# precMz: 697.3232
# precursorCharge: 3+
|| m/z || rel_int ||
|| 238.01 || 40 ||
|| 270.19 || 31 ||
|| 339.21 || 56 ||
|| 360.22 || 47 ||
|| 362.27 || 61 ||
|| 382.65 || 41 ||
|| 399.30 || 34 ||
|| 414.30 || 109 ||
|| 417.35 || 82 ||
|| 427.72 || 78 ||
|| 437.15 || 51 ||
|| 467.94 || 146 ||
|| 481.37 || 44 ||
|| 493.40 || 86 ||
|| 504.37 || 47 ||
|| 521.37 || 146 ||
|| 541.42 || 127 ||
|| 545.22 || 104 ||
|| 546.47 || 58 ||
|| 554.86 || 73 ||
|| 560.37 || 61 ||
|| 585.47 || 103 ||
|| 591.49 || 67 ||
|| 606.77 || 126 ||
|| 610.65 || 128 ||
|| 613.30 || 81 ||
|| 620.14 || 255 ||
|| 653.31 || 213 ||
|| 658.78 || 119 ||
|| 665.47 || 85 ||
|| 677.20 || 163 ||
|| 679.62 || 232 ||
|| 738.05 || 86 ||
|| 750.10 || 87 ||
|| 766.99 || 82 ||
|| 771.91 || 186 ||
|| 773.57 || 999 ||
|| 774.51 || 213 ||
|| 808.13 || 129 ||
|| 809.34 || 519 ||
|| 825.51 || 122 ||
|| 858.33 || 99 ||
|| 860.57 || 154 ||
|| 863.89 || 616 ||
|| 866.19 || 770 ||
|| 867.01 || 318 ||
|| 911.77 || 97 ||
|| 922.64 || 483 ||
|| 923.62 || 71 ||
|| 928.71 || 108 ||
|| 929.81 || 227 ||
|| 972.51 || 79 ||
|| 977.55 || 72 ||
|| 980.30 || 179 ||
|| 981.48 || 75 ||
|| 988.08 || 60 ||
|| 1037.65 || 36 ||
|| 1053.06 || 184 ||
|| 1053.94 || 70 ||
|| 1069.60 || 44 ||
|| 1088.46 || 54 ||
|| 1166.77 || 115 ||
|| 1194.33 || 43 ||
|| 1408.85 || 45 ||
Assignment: MDINAPDMDVQGPDWHLK(+8.01)
Conf.: 99%
Could also be: none close
Modified residues: a heavy SILAC label on K18; Calculated monoisotopic mass: 2088.9488 Da; Mass error: -0.5 ppm; Intensity explained: 39%; Protein: AHNAK nucleoprotein (Ahnak, E9Q616); Measured neutral mass: 2088.948 Da; Order not fixed by the main ion series: P6-Q11, G12-D14, W15-H16, L17-K18
Ion assignments: 360.22 b3, 493.40 b9-H2O 2+, 545.22 b5, 591.49 y4, 606.77 b11-H2O 2+, 773.57 y13 2+, 809.34 y14 2+, 860.57 y7, 866.19 y15 2+, 911.77 b16 2+, 922.64 y16 2+, 980.30 y17 2+, 1069.60 y9-H2O

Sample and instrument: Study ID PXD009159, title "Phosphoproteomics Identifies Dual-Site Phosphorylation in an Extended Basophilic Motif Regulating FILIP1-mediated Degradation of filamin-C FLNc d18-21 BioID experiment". Sample: Mus musculus. Recorded for this sample: strain: C2; material: myotubes; treatment: electrical pulse stimulation 4 h; time: differentiation day 4; extract: streptavidin pull-down of biotinylated proteins; mixed conditions: BirA* control, BirA*-FLNc d18-21 with biotin, BirA*-FLNc d18-21 without biotin. The proteins underwent trypsin digestion. Instrument for these spectra: LTQ Orbitrap Elite. MS2 resolution: low (0.5 m/z tolerance).